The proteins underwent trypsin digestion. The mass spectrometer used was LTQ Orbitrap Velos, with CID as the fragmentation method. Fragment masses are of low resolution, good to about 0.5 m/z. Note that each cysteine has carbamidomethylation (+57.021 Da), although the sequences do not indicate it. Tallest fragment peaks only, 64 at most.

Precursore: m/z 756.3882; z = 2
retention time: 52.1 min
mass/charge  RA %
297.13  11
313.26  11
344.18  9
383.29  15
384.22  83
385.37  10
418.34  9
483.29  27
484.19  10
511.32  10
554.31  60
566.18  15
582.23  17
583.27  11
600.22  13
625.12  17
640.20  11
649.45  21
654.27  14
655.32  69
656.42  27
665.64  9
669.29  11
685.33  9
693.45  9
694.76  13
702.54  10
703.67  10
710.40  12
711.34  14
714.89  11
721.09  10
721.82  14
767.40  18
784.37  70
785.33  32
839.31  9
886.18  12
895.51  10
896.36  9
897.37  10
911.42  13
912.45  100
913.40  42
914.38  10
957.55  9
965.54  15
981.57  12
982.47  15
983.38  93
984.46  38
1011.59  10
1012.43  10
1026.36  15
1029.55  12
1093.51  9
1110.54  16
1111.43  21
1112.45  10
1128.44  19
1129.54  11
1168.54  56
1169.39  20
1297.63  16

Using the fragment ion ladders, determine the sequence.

Precursor m/z = 756.3882, charge = 2+, neutral mass = 1510.762 Da.

y series (read from the C-terminus; start 19.018, water plus a proton):
y2 313.26: +294.24 = tentatively F + F, or F + M(+15.99), or M + Y, or M(+15.99) + M(+15.99), order unknown
y3 384.22: +70.96 = A
y4 483.29: +99.07 = V
y5 554.31: +71.02 = A
y6 655.32: +101.01 = T
y7 784.37: +129.05 = E
y8 912.45: +128.08 = K/Q
y9 983.38: +70.93 = A
y10 1111.43: +128.05 = K/Q
y11 1168.54: +57.11 = G
y12 1297.63: +129.09 = E
Remaining mass between the last y ion and MH+: 214.14 = tentatively D + V, or L/I + T, order unknown

b ladder as read from the N-terminus, with a proton (1.007) as the base:
b? 344.18: +343.17 = an unassigned stretch
b? 600.22: +256.04 = a mass that would fit K/Q + K/Q
b? 1029.55: +429.33 = an unassigned stretch
b? 1128.44: +98.89 = V
Difference between MH+ less water and the last b ion: 365.32 = an unassigned stretch

These steps get as far as (214.14 Da)EG(K/Q)A(K/Q)ETAVA(294.24 Da), leaving the gaps open.

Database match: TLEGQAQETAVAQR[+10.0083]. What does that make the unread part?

- TL: calculated 214.132, observed 214.14
- QR[+10.0083]: calculated 294.168, observed 294.24
Calculated mass 1510.762 Da; observed 1510.762 Da.

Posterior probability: 99%
Labelled peaks:
313.26: y2
344.18: b3
384.22: y3
385.37: y3 M+1
483.29: y4
484.19: y4 M+1
554.31: y5
582.23: b6-H2O
600.22: b6
649.45: y12 2+
655.32: y6
656.42: y6 M+1
710.40: b7-H2O
711.34: b7-NH3
784.37: y7
785.33: y7 M+1
839.31: b8-H2O
912.45: y8
913.40: y8 M+1
983.38: y9
984.46: y9 M+1
1029.55: b10
1093.51: y10-H2O
1110.54: b11-H2O
1111.43: y10
1112.45: y10 M+1
1128.44: b11
1129.54: b11 M+1
1168.54: y11
1169.39: y11 M+1
1297.63: y12